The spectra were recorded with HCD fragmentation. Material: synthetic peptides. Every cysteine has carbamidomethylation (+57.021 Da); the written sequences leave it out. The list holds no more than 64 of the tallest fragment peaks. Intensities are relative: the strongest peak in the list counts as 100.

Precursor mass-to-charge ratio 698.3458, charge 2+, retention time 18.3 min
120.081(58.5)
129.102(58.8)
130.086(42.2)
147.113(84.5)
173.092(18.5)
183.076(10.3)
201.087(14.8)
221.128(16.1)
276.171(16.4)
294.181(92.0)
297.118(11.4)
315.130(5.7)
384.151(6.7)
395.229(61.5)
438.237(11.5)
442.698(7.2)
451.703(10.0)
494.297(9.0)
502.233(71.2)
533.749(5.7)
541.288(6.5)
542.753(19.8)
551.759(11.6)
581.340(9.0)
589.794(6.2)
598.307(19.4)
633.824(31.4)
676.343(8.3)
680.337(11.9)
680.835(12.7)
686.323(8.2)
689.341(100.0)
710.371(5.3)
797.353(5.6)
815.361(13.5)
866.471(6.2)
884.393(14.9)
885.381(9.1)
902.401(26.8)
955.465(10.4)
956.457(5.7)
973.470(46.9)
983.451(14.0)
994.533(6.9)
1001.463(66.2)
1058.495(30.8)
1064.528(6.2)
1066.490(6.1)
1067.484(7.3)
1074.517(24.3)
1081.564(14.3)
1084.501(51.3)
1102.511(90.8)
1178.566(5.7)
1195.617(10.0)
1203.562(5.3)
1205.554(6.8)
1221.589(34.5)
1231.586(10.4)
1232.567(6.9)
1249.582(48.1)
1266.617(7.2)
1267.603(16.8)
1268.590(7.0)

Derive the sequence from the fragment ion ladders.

The neutral mass is 1394.677 Da for the 2+ precursor at m/z 698.3458.

y ladder, starting at 19.018 for water plus a proton, read from the C-terminus:
y1 147.113: +128.095 = K
y2 294.181: +147.068 = F
y3 395.229: +101.048 = T
y4 494.297: +99.068 = V
y6 710.371: +216.074 = possibly D + T, or E + S (order not shown)
y7 866.471: +156.100 = R
y8 994.533: +128.062 = Q
y9 1081.564: +87.031 = S
Subtract the last y ion from the whole peptide (MH+): 314.12 = possibly Q + W (order not shown)

From the N-terminus, the b series, with one proton (1.007) as its origin:
b2 201.087: +200.080 = possibly A + E (order not shown)
b3 315.130: +114.043 = N
b(n) 686.323: +371.193 = residues left unassigned
b(n) 815.361: +129.038 = E
b(n) 902.401: +87.040 = S
b(n) 1001.463: +99.062 = V
b(n) 1102.511: +101.048 = T
b(n) 1249.582: +147.071 = F
The last b ion falls 128.09 short of MH+ minus water, which corresponds to K

Sequence with mass gaps: {200.080}NSQRESVTFK.

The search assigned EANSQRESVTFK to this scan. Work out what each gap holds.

The gap of 200.080 is EA, calculated 200.080.
The peptide's calculated mass is 1394.679 Da.

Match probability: 0.99
Interpreted peaks:
147.113,y1
294.181,y2
395.229,y3
494.297,y4
710.371,y6
866.471,y7
994.533,y8
1081.564,y9
541.288,y9^2
598.307,y10^2
633.824,y11^2
201.087,b2
315.130,b3
686.323,b6
815.361,b7
902.401,b8
451.703,b8^2
1001.463,b9
1102.511,b10
551.759,b10^2
1249.582,b11
129.102,y1-H2O
130.086,y1-NH3
276.171,y2-H2O
1064.528,y9-NH3
589.794,y10-NH3^2
183.076,b2-H2O
297.118,b3-H2O
384.151,b4-H2O
797.353,b7-H2O
884.393,b8-H2O
442.698,b8-H2O^2
983.451,b9-H2O
1084.501,b10-H2O
542.753,b10-H2O^2
173.092,a2
973.470,a9
1074.517,a10
1221.589,a11
689.341,precursor-H2O^2
120.081,Imm-F